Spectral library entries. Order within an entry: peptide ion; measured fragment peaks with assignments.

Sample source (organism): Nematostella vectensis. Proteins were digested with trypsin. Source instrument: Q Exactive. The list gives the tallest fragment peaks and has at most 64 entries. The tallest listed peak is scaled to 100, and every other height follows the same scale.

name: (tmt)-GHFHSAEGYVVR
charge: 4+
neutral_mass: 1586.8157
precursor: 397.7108
MZ: [102.05, 110.07, 111.07, 112.09, 115.09, 116.07, 119.05, 120.08, 136.08, 142.10, 157.11, 158.09, 171.15, 175.12, 179.09, 187.07, 193.10, 207.09, 221.09, 225.10, 230.17, 235.14, 239.15, 257.14, 257.16, 274.19, 285.13, 287.19, 338.22, 340.19, 356.23, 373.25, 376.27, 380.20, 424.25, 441.27, 482.20, 507.27, 515.21, 536.32, 543.32, 571.32, 593.34, 637.34, 662.37, 680.38, 708.37, 749.40, 765.40, 767.41, 777.40, 795.41, 820.44, 838.45, 848.43, 866.44, 967.49, 977.47, 995.49, 1006.50, 1034.50, 1052.51, 1169.56, 1187.57]
rel: [5, 40, 2, 2, 2, 4, 9, 5, 100, 7, 1, 7, 8, 45, 2, 2, 7, 3, 2, 4, 5, 3, 2, 2, 9, 49, 2, 2, 2, 2, 2, 49, 4, 2, 18, 2, 2, 2, 1, 4, 9, 27, 5, 2, 2, 41, 26, 5, 2, 9, 31, 31, 7, 3, 12, 9, 2, 3, 9, 2, 7, 14, 2, 2]
assignment: ["immonium E", "immonium H", "immonium H 13C", "immonium R-17", null, null, null, "immonium F", "immonium Y", null, "y1-18", "y1-17", null, "y1", null, "internal EG", "internal GY-28", "internal HS-18", "internal GY", "internal HS", "tag ion", null, null, "internal HF-28", "y2-17", "y2", "internal HF", "b1", null, null, "y3-17", "y3", null, null, "b2", null, null, null, null, "y4", "a3", "b3", "y5", null, null, "a4", "b4", null, null, "a5", "b5-18", "b5", null, "a6", "b6-18", "b6", "a7", "b7-18", "b7", null, "b8-18", "b8", null, null]
Match confidence: 0.99

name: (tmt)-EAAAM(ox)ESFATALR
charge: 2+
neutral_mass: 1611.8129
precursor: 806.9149
MZ: [110.07, 112.09, 116.07, 120.08, 136.08, 140.05, 158.09, 164.05, 168.06, 171.08, 175.12, 176.16, 188.16, 230.17, 248.18, 253.07, 271.18, 281.07, 289.09, 307.10, 331.22, 359.21, 369.21, 376.27, 396.10, 401.21, 402.25, 430.25, 458.25, 481.18, 501.29, 509.18, 557.32, 572.32, 645.10, 655.36, 731.89, 732.39, 753.40, 765.42, 766.41, 774.91, 784.40, 798.41, 799.90, 833.37, 853.42, 871.43, 894.46, 917.42, 935.42, 977.50, 991.44, 1048.54, 1104.52, 1119.58, 1190.61, 1191.61, 1320.66, 1373.66, 1375.69, 1390.68, 1391.69, 1549.82]
rel: [2, 2, 2, 5, 2, 8, 2, 1, 2, 1, 15, 3, 2, 13, 1, 3, 2, 3, 1, 1, 4, 9, 3, 1, 15, 4, 2, 4, 1, 4, 6, 5, 1, 3, 1, 2, 2, 12, 2, 2, 5, 7, 2, 1, 3, 4, 2, 2, 1, 1, 1, 1, 3, 2, 1, 2, 3, 6, 2, 1, 1, 1, 8, 100]
assignment: [null, "immonium R-17", null, "immonium F", null, null, "y1-17", null, null, null, "y1", null, null, "tag ion", null, null, "y2-17", null, null, null, "a1", "b1", null, null, null, null, "a2", "b2", null, null, "b3", null, null, "b4", null, "b5-64", null, null, null, "y7", null, "precursor-64^2", "b6-64", null, null, null, null, "b7-64", "y8", "b7-18", "b7", "y9-64", null, "y10-64", null, "y11-64", "y12-64", null, null, null, null, null, null, null]
Match confidence: 0.99

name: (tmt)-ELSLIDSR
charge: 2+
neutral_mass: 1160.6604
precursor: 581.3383
MZ: [102.05, 110.07, 111.07, 112.09, 115.09, 116.07, 120.08, 133.04, 136.08, 157.11, 158.09, 175.12, 176.16, 188.16, 201.12, 227.11, 229.12, 230.17, 232.14, 244.14, 245.12, 248.18, 262.15, 329.24, 331.22, 342.14, 345.20, 359.21, 360.15, 376.27, 444.30, 453.75, 458.28, 472.30, 531.33, 541.32, 559.33, 572.33, 573.30, 597.28, 644.42, 654.40, 662.31, 672.41, 674.42, 690.37, 706.41, 717.36, 745.35, 761.38, 785.50, 803.46, 828.54, 900.52, 932.50, 986.51, 1003.54, 1004.54]
rel: [3, 23, 2, 4, 4, 2, 3, 2, 2, 1, 8, 16, 2, 2, 1, 1, 1, 14, 1, 3, 7, 1, 100, 1, 6, 1, 1, 14, 2, 2, 2, 1, 1, 7, 1, 5, 14, 3, 3, 2, 3, 5, 2, 16, 3, 2, 1, 1, 3, 2, 7, 5, 2, 34, 2, 2, 6, 15]
assignment: ["immonium E", null, null, "immonium R-17", null, null, null, null, null, "y1-18", "y1-17", "y1", null, null, "internal LS", null, "internal ID", "tag ion", null, "y2-18", "y2-17", null, "y2", null, "a1", null, null, "b1", "y3-17", null, "a2", null, null, "b2", "a3", "b3-18", "b3", "precursor-18^2", null, null, "a4", "b4-18", null, "b4", null, "y6", null, null, null, null, "b5", "y7", null, "b6", null, null, null, null]
Match confidence: 0.99

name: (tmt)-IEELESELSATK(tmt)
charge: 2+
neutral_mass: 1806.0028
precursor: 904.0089
MZ: [101.07, 110.07, 120.08, 136.08, 140.05, 156.08, 158.14, 159.09, 168.06, 175.12, 176.16, 188.16, 196.14, 214.15, 230.17, 307.11, 315.26, 343.25, 369.21, 376.27, 433.30, 472.30, 477.32, 528.35, 530.35, 548.36, 573.34, 601.34, 635.39, 658.87, 686.43, 714.42, 733.63, 748.47, 748.54, 815.47, 825.45, 843.46, 877.51, 895.00, 930.50, 964.55, 1031.54, 1041.52, 1059.54, 1093.59, 1172.62, 1199.70, 1206.67, 1241.36, 1241.64, 1259.65, 1312.68, 1317.71, 1335.71, 1446.74, 1449.73, 1464.76, 1577.83, 1613.83, 1630.86, 1631.85, 1648.88, 1649.88]
rel: [4, 14, 5, 8, 15, 5, 6, 4, 5, 6, 14, 9, 4, 7, 100, 4, 24, 33, 7, 43, 6, 34, 32, 4, 13, 15, 5, 34, 26, 4, 4, 19, 4, 16, 4, 6, 5, 26, 7, 26, 10, 24, 6, 9, 25, 15, 12, 4, 13, 4, 7, 12, 6, 5, 15, 6, 5, 22, 7, 4, 5, 11, 19, 59]
assignment: [null, null, null, null, null, null, null, null, null, null, null, null, null, null, "tag ion", null, "a1", "b1", null, "y1", null, "b2", "y2", null, "y3-18", "y3", "a3", "b3", "y4", null, "a4", "b4", null, "y5", null, "a5", "b5-18", "b5", "y6", "precursor-18^2", "b6", "y7", "a7", "b7-18", "b7", "y8", "b8", null, "y9", null, "b9-18", "b9", "b10-18", "y10-18", "y10", "y11-18", null, "y11", null, null, null, null, null, null]
Match confidence: 0.99

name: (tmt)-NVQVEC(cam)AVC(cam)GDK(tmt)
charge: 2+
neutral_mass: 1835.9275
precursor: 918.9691
MZ: [120.08, 133.04, 138.05, 140.05, 150.05, 158.14, 164.05, 168.06, 175.12, 176.16, 182.06, 186.08, 188.16, 204.09, 230.17, 247.20, 266.08, 284.09, 289.09, 307.10, 316.22, 325.11, 344.21, 351.20, 355.19, 369.21, 376.27, 415.29, 443.28, 491.30, 504.33, 513.25, 543.34, 548.32, 571.34, 642.41, 670.41, 708.35, 771.45, 799.45, 807.42, 873.46, 878.46, 909.97, 931.48, 959.48, 1002.52, 1030.51, 1038.49, 1129.58, 1149.52, 1167.53, 1266.60, 1289.62, 1377.63, 1394.65, 1461.66, 1479.67, 1493.72, 1607.77, 1661.79, 1678.81, 1679.80, 1819.91]
rel: [4, 5, 9, 74, 9, 4, 10, 14, 7, 19, 9, 4, 10, 6, 100, 4, 12, 8, 8, 24, 10, 13, 52, 5, 8, 9, 83, 24, 38, 7, 4, 5, 7, 18, 53, 8, 23, 38, 4, 24, 12, 4, 13, 6, 5, 16, 4, 19, 19, 16, 5, 26, 18, 5, 5, 15, 15, 4, 9, 6, 5, 13, 42, 21]
assignment: [null, "immonium C(cam)", null, null, null, null, null, null, null, null, null, null, null, null, "tag ion", null, null, null, null, null, "a1", null, "b1", null, null, null, "y1", "a2", "b2", "y2", null, null, "a3", "y3", "b3", "a4", "b4", "y4", "a5", "b5", "y5", null, "y6", "precursor-18^2", "a6", "b6", "a7", "b7", "y7", "b8", "y8-18", "y8", "y9", "b9", "y10-17", "y10", "b11", null, "y11", null, null, null, null, null]
Match confidence: 0.99